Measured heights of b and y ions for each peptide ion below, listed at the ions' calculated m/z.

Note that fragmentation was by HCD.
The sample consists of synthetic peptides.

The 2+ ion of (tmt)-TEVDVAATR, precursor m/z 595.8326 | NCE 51
175.119 (56%) "y1"; 276.167 (8%) "y2"; 331.218 (16%) "b1"; 347.204 (6%) "y3"; 418.241 (8%) "y4"; 460.260 (39%) "b2"
517.309 (35%) "y5"; 559.329 (13%) "b3"; 632.336 (3%) "y6"; 674.356 (100%) "b4"; 731.405 (3%) "y7"; 773.424 (11%) "b5"
844.461 (3%) "b6"

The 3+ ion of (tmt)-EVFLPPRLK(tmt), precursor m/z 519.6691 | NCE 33
359.213 (40%) "b1"; 371.760 (5%) "y4^2+"; 376.276 (52%) "y1"; 420.287 (47%) "y5^2+"; 458.281 (42%) "b2"; 476.829 (10%) "y6^2+"
489.360 (52%) "y2"; 534.824 (62%) "b7^2+"; 550.363 (28%) "y7^2+"; 591.366 (10%) "b8^2+"; 599.897 (65%) "y8^2+"; 605.350 (97%) "b3"
718.434 (100%) "b4"; 742.514 (5%) "y4"; 839.566 (15%) "y5"

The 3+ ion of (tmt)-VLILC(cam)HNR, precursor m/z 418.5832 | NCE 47
175.119 (29%) "y1"; 213.614 (3%) "y3^2+"; 289.162 (11%) "y2"; 329.239 (100%) "b1"; 426.221 (9%) "y3"; 442.323 (70%) "b2"
555.407 (13%) "b3"; 586.251 (10%) "y4"; 699.336 (4%) "y5"

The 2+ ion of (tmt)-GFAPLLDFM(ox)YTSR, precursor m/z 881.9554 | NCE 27
175.119 (15%) "y1"; 262.151 (5%) "y2"; 287.192 (16%) "b1"; 363.199 (3%) "y3"; 434.260 (42%) "b2"; 505.297 (100%) "b3"
526.262 (4%) "y4"; 602.350 (2%) "b4"; 629.810 (2%) "y10^2+"; 665.329 (2%) "y11^2+"; 673.297 (2%) "y5"; 715.434 (12%) "b5"
820.366 (71%) "y6"; 828.518 (14%) "b6"; 935.393 (7%) "y7"; 943.545 (89%) "b7"; 1048.477 (3%) "y8"; 1090.613 (5%) "b8"
1237.649 (3%) "b9"; 1258.614 (25%) "y10"; 1329.651 (7%) "y11"; 1476.719 (3%) "y12"

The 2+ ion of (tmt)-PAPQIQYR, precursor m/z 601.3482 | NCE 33
175.119 (71%) "y1"; 327.223 (4%) "b1"; 338.182 (10%) "y2"; 398.260 (100%) "b2"; 402.722 (4%) "y6^2+"; 466.241 (6%) "y3"
495.313 (2%) "b3"; 623.371 (62%) "b4"; 707.383 (2%) "y5"; 736.456 (34%) "b5"; 804.436 (59%) "y6"; 864.514 (32%) "b6"
875.473 (15%) "y7"; 1027.577 (16%) "b7"

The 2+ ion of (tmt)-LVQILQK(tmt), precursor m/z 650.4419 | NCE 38
343.254 (100%) "b1"; 376.276 (52%) "y1"; 442.323 (62%) "b2"; 504.334 (49%) "y2"; 570.381 (73%) "b3"; 617.418 (63%) "y3"
683.465 (44%) "b4"; 730.502 (31%) "y4"; 796.549 (26%) "b5"; 858.561 (32%) "y5"; 924.608 (12%) "b6"; 957.629 (30%) "y6"

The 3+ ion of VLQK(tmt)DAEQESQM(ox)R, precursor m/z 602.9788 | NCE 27
175.119 (7%) "y1"; 213.160 (49%) "b2"; 322.154 (14%) "y2"; 341.218 (7%) "b3"; 349.742 (21%) "b4^2+"; 407.255 (19%) "b5^2+"
442.774 (29%) "b6^2+"; 507.295 (22%) "b7^2+"; 537.245 (46%) "y4"; 571.324 (25%) "b8^2+"; 635.846 (11%) "b9^2+"; 666.288 (59%) "y5"
733.859 (44%) "y10^2+"; 794.346 (76%) "y6"; 797.888 (100%) "y11^2+"; 854.430 (17%) "y12^2+"; 923.389 (62%) "y7"; 994.426 (17%) "y8"
1013.583 (10%) "b7"; 1109.453 (17%) "y9"

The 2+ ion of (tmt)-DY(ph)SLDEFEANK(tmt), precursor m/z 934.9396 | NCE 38
345.197 (77%) "b1"; 376.276 (76%) "y1"; 490.319 (52%) "y2"; 561.356 (72%) "y3"; 588.227 (28%) "b2"; 675.259 (28%) "b3"
690.398 (32%) "y4"; 788.343 (24%) "b4"; 837.467 (32%) "y5"; 903.370 (100%) "b5"; 966.509 (43%) "y6"; 1032.412 (37%) "b6"
1081.536 (21%) "y7"; 1179.481 (17%) "b7"; 1194.620 (8%) "y8"; 1281.652 (8%) "y9"; 1308.523 (24%) "b8"; 1379.561 (10%) "b9"
1493.604 (8%) "b10"; 1524.682 (5%) "y10"